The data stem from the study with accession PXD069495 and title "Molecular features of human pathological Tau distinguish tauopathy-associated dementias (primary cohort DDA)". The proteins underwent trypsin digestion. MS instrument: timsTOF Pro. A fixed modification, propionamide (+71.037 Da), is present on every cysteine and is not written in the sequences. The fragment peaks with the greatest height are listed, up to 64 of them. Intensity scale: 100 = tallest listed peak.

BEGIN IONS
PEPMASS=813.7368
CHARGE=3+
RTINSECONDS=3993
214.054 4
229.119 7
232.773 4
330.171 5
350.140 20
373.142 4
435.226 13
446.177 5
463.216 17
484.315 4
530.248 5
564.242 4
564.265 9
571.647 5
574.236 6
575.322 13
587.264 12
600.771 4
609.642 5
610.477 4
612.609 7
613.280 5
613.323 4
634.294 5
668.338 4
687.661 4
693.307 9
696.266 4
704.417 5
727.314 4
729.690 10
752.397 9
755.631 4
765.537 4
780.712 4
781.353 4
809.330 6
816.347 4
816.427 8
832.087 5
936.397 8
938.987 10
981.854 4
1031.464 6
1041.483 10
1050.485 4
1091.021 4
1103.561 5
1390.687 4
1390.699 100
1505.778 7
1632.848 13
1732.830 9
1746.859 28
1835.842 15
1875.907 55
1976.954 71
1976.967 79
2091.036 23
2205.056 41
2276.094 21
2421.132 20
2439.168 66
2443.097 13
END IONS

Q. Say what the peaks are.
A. {"y5": 575.322, "y12": 1390.699, "y13^2 +L": 752.397, "y14^2 +Q": 816.427, "y15 +D": 1746.859, "y16 +E": 1875.907, "y17 +T": 1976.954, "y19 +DL": 2205.056, "y20 +A": 2276.094, "b3 +YAD": 350.140, "b4 +L": 463.216, "b5 +T": 564.265, "b6 +E": 693.307, "b8 +DQ": 936.397, "b9-H2O": 1031.464, "a4": 435.226, "precursor": 2439.168, "DL internal": 229.119}

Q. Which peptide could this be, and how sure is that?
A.
  YADLTEDQLPSCESLKDTIAR - very strong, 99%